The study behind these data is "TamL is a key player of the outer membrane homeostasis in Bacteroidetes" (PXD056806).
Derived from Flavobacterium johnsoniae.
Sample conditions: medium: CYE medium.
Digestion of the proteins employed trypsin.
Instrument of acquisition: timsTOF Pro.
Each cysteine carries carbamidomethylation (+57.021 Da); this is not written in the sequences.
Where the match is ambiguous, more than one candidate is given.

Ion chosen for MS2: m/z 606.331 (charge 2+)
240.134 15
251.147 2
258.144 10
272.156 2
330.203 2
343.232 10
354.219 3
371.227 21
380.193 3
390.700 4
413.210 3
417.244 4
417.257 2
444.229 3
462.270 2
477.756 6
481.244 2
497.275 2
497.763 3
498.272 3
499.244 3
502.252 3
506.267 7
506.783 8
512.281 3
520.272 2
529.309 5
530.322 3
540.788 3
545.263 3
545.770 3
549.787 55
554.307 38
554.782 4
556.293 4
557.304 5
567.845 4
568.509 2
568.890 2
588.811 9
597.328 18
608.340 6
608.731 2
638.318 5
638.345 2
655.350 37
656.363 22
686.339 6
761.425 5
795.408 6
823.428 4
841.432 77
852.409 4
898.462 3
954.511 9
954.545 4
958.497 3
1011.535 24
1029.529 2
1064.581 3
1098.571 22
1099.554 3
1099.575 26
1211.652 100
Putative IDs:
- LSGLWTHLER (very strong)
Elemental formula: C55H86N16O15 | Monoisotopic mass: 1210.6459 Da | Share of listed intensity explained: 78% | Backbone bonds with an ion: 7 of 9 | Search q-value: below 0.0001 | Source protein: GTPase HflX (hflX, A0A1J7BV49) | Location: 140-149 | Neutral mass: 1210.647 Da | Stretches of unproven order: L8-R10
Fragment assignments:
240.134: b3-H2O
258.144: b3
343.232: a4
371.227: b4
380.193: internal-HLE
417.244: y3
477.756: y7^2
497.763: y8-NH3^2
506.267: y8^2
529.309: a5
540.788: y9-H2O^2
549.787: y9^2
554.307: y4
557.304: b5
597.328: p-H2O^2
638.318: y5-NH3
655.350: y5
795.408: b7
823.428: y6-H2O
841.432: y6
954.511: y7
1011.535: y8
1098.571: y9
1099.575: y9 iso1
1211.652: p